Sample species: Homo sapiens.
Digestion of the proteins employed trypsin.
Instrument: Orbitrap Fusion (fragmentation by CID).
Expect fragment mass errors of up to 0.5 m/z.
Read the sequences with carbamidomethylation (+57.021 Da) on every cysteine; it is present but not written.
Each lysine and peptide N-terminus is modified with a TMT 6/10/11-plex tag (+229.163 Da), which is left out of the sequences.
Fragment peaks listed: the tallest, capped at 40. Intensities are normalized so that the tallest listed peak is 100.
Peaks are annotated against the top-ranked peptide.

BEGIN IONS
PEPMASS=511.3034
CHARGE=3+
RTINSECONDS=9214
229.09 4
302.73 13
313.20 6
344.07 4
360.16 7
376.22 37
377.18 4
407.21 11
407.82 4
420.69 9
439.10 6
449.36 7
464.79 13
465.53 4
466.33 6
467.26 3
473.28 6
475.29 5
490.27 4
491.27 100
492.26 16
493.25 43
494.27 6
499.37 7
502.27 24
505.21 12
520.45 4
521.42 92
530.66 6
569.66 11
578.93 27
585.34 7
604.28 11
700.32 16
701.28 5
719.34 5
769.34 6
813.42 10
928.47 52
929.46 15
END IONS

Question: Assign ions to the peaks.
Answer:
376.22  y1
491.27  y2
604.28  y3
302.73  y3 2+
719.34  y4
360.16  y4 2+
585.34  b3
700.32  b4
813.42  b5
407.21  b5 2+
928.47  b6
464.79  b6 2+
521.42  b7 2+
578.93  b8 2+
473.28  y2-H2O
569.66  b8-H2O 2+
505.21  precursor-H2O 3+
377.18  y1 M+1
492.26  y2 M+1
701.28  b4 M+1
929.46  b6 M+1

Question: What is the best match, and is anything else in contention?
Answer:
* ILEDLDLDK | 0.99

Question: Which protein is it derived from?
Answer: Formin-like protein 3 (FMNL3, Q8IVF7), residues 597 to 605.

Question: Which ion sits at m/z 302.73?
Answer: The ion observed at m/z 302.73 is y3 2+. It represents the last 3 residues (LDK), charge 2+.